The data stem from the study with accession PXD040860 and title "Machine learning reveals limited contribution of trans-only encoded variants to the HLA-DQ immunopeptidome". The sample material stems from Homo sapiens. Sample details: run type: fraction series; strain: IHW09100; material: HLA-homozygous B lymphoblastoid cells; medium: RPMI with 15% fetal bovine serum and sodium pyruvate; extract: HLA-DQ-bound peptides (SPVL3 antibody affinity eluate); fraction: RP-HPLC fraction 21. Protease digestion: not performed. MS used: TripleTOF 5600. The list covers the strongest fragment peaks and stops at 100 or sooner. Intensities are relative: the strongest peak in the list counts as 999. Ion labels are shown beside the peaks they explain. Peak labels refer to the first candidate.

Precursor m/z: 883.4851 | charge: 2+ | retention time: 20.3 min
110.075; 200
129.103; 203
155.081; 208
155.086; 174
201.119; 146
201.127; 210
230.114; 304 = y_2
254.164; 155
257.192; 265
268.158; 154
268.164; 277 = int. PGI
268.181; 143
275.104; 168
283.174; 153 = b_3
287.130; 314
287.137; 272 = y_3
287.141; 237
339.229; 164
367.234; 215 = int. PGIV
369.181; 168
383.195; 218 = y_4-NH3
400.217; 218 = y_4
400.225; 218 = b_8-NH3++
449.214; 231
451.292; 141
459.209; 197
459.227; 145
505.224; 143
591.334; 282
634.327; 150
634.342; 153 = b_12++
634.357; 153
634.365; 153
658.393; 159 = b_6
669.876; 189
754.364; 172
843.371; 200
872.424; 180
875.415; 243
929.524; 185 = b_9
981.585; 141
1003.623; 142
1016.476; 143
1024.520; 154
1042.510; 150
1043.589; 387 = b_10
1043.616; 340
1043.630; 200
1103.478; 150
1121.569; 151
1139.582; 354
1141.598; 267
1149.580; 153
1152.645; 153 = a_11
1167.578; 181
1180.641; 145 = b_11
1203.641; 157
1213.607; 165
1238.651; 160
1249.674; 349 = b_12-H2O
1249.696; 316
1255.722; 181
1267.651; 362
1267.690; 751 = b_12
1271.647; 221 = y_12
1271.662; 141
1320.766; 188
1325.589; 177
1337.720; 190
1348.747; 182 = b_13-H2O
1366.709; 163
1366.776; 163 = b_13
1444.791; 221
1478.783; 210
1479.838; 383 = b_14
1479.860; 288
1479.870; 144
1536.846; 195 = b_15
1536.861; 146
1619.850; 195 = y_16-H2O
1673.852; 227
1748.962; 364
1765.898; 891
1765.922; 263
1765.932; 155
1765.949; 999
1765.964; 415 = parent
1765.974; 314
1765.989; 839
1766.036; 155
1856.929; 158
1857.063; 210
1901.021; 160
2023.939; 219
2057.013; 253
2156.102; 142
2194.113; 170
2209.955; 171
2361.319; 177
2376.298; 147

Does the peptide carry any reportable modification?
No, none.

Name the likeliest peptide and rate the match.
KPGIVYASLNHSVIGPN
Chance of being right: 0.99

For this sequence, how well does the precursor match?
Calc. m/z 883.4834, error +1.9 ppm.

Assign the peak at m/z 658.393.
m/z 658.393 is labelled b_6, which refers to the first 6 residues (KPGIVY), charge 1+.

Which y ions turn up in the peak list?
y2, y3, y4 and y12.